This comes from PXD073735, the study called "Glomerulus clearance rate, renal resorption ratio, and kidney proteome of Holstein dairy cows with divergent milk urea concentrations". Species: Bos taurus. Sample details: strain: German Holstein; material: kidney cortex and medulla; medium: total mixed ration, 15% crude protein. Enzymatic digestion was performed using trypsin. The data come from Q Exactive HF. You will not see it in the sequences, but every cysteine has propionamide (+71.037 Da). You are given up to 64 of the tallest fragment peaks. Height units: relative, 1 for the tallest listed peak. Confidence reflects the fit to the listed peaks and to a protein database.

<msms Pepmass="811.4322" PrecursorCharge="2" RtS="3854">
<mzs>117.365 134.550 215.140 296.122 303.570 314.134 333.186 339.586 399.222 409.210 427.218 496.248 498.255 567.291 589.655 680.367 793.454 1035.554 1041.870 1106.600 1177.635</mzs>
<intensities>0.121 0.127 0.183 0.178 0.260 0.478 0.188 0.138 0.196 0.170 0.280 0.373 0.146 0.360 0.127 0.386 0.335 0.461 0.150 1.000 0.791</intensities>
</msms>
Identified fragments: y3 +ASR 333.186 | y4 +Y 496.248 | y5 +A 567.291 | y6 +L 680.367 | y7 +L 793.454 | y9 +NQ 1035.554 | y10 +A 1106.600 | y11 +A 1177.635 | b3-H2O 314.134 | b4-H2O 427.218 | b5-H2O 498.255 | int(TL) 215.140
Best hit: ETTLAANQLLAYASR
Confidence in the match: very high, 99%
Could also be: nothing close
Elemental formula: C70H116N20O24; Calculated monoisotopic mass: 1620.8471 Da; Intensity explained: 77%; Backbone bonds with an ion: 8 of 14; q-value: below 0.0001; Measured neutral mass: 1620.850 Da; Order not fixed by the main ion series: E1-L4, N7-Q8, A13-R15